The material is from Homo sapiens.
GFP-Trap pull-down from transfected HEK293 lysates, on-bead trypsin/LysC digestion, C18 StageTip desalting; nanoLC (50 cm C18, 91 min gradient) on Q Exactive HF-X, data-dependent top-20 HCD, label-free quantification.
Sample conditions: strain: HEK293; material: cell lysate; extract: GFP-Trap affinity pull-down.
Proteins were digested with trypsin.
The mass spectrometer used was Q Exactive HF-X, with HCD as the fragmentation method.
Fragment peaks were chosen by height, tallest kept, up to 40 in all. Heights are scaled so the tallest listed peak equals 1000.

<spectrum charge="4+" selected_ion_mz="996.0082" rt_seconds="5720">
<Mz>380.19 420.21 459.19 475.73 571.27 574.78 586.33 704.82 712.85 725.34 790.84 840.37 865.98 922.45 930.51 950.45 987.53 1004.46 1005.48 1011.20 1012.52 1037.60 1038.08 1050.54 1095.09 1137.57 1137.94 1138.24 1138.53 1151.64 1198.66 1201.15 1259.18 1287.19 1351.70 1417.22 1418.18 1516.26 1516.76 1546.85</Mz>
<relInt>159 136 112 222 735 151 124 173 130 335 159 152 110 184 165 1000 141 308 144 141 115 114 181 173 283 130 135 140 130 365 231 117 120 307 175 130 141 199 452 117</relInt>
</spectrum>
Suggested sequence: MRGPEPGPQPTMEGDVLDTLEALGYKGPLLEEQALTK [90%]
PTMs: none | Precursor error: +3.2 ppm | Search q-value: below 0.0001 | Source protein: Protein FAM98B (FAM98B, Q52LJ0) | Protein positions: 1-37 | Protein's organism: Homo sapiens | Observed mass: 3980.004 Da | Stretches of unproven order: M1-E5, P6-G7, P8-Q9, P10-T11, G14-D15, D18-L20, A22-L23, G24-K26, G27-K37
Labelled peaks:
  380.19 internal PGPQ
  459.19 internal PTME
  475.73 b9++
  571.27 b5
  574.78 b11++
  704.82 b13++
  725.34 b7
  790.84 b15++
  840.37 b16++
  865.98 y16++
  922.45 a9
  930.51 y17++
  950.45 b9
  1011.20 y28+++
  1095.09 y20++
  1137.57 y32+++
  1151.64 y21++
  1198.66 y11
  1201.15 y22++
  1287.19 y24++
  1351.70 y25++
  1417.22 y26++
  1516.26 y28++
  1516.76 b29-H2O++
  1546.85 y14